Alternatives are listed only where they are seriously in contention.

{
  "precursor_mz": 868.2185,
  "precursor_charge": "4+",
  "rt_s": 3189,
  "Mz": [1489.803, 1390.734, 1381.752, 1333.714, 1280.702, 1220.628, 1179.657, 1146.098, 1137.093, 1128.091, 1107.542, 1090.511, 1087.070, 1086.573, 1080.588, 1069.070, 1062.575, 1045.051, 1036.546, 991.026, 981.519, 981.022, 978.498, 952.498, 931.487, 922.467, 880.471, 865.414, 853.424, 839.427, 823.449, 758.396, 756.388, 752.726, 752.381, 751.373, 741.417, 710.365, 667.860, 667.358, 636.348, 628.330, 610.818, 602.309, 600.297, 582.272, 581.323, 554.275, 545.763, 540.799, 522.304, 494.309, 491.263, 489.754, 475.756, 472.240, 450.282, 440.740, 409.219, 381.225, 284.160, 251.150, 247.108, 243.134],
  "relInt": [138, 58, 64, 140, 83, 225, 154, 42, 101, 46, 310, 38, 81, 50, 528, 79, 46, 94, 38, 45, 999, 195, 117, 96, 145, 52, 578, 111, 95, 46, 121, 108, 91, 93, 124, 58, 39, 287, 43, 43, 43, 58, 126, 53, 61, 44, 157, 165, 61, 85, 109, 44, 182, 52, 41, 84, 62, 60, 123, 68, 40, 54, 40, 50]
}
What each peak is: 981.52 y8; 880.47 y7; 1080.59 y9; 1107.54 b10; 710.37 y5; 1220.63 b11; 981.02 b18^2; 491.26 y8^2; 554.28 b10^2; 581.32 y4; 1179.66 y10; 931.49 b17^2; 1333.71 b12; 1489.80 b14; 610.82 b11^2; 409.22 b4; 823.45 y6; 978.50 b9; 865.41 b8; 522.30 b5; 1137.09 b21-H2O^2; 1045.05 b19^2; 540.80 y9^2; 472.24 int(VKED); 1280.70 y11; 1087.07 b20-NH3^2; 1069.07 y19^2; 381.23 a4; 1381.75 y12; 450.28 y3; 545.76 b10-NH3^2; 440.74 y7^2; 1390.73 b13; 751.37 b7; 251.15 int(LH); 602.31 b11-NH3^2; 489.75 b9^2; 243.13 int(LE); 1086.57 b20-H2O^2; 1062.58 y9-H2O; 991.03 y17^2; 494.31 a5; 667.86 b12^2 iso1; 667.36 b12^2; 636.35 b6; 1146.10 b21^2; 1036.55 b19-NH3^2; 1090.51 b10-NH3
Candidate peptides: {"GTLHLNDNLEILGVKEDVQTTVVTGIEMFRK": "99%"}
Mods: none | Precursor mass error: +4.7 ppm | Explained intensity: 86% | Bond coverage: 23 of 30 | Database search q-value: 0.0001 | Protein: Elongation factor Tu (tuf, C7GG86) | Residues: 235-265

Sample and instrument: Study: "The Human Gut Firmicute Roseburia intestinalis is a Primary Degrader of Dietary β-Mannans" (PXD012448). The material is from Roseburia intestinalis L1-82. Experimental condition: strain: L1-82; genome: PRJNA30005; medium: YCFA with 0.5% glucose; time: mid-exponential phase. Proteolysis: trypsin. Instrument: Q Exactive (fragmentation by HCD).